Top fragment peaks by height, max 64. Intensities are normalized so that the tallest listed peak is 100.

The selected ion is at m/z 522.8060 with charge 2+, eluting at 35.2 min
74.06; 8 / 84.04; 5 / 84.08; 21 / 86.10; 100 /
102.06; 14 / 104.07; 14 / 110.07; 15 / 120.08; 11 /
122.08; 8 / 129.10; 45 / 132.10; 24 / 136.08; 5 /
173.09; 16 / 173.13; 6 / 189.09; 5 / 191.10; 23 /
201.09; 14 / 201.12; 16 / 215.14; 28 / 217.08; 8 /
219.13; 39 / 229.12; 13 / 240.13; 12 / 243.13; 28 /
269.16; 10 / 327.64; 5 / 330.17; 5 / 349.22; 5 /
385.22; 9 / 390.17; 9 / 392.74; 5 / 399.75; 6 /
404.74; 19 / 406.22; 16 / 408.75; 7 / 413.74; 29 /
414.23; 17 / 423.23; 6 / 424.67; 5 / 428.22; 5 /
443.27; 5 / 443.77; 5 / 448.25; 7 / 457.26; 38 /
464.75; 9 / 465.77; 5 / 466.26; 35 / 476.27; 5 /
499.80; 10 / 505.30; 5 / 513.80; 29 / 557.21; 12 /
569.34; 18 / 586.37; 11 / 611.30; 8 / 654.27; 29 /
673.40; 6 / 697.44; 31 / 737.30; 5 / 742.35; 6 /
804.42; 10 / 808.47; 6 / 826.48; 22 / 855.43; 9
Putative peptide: VERIAKESL [99%]
Bonds covered: 6 of 8
Protein: CLIP-associating protein 1 (CLASP1, Q7Z460)
Location: 1450-1458
Measured neutral mass: 1043.597 Da
Order taken from the database: V1-E2, I4-A5
Assignments: 132.10: y1, 219.13: y2, 476.27: y4, 408.75: y7++, 229.12: b2, 385.22: b3, 569.34: b5, 697.44: b6, 349.22: b6++, 826.48: b7, 413.74: b7++, 457.26: b8++, 330.17: y3-H2O, 399.75: y7-H2O++, 808.47: b7-H2O, 404.74: b7-H2O++, 448.25: b8-H2O++, 201.12: a2, 513.80: precursor-H2O++, 189.09: int(ES-CO), 217.08: int(ES), 84.04: immonium E-H2O, 84.08: immonium K-NH3, 86.10: immonium L/I, 102.06: immonium E

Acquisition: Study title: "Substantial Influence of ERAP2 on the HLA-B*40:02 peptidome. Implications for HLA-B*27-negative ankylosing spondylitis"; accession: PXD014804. Source organism: Homo sapiens. Sample details: strain: HMy2.C1R transfected with HLA-B*40:02; material: B lymphoblastoid cells; extract: HLA class I-bound peptides (W6/32 immunoaffinity, acid elution). The peptides were not produced by a protease digestion step. The instrument in this experiment was Q Exactive; ions were fragmented by HCD.